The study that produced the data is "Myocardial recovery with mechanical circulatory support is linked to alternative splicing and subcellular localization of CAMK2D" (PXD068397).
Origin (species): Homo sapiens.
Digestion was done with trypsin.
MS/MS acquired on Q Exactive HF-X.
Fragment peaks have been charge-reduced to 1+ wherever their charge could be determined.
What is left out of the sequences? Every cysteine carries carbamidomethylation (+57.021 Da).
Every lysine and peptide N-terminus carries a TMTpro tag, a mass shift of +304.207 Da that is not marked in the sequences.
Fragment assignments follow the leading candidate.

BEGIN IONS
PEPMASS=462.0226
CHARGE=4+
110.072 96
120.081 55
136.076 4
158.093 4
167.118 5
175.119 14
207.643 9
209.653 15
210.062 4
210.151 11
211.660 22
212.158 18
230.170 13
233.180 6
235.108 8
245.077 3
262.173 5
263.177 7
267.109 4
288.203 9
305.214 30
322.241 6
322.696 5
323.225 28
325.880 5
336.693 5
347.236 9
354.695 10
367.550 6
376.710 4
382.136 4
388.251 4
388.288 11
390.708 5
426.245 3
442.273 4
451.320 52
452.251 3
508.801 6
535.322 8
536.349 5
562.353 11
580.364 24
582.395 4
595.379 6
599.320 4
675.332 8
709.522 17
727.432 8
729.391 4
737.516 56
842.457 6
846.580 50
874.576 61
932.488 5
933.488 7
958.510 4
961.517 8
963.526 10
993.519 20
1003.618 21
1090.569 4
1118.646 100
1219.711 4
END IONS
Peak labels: immonium H at 110.072; immonium F at 120.081; ED internal at 245.077; HE internal at 267.109; intact tag at 305.214; HED internal at 382.136; y1 at 451.320; y2-H2O at 562.353; y2 at 580.364; a1 at 709.522; y3 at 727.432; b1 at 737.516; y4 at 842.457; a2 at 846.580; b2 at 874.576; b3 at 1003.618; b4 at 1118.646
Call: KHEDFEK
Assignment confidence: 0.99
Modified residues: only the fixed ones | Elemental formula: C65[13C]21H136N14[15N]6O23 | Intensity explained: 62% | Cleavages seen: 6 of 6 | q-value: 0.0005 | From protein: Spectrin alpha chain, non-erythrocytic 1 (SPTAN1, Q13813) | Residues: 508-514 | Taxon: Homo sapiens | Stretches of unproven order: none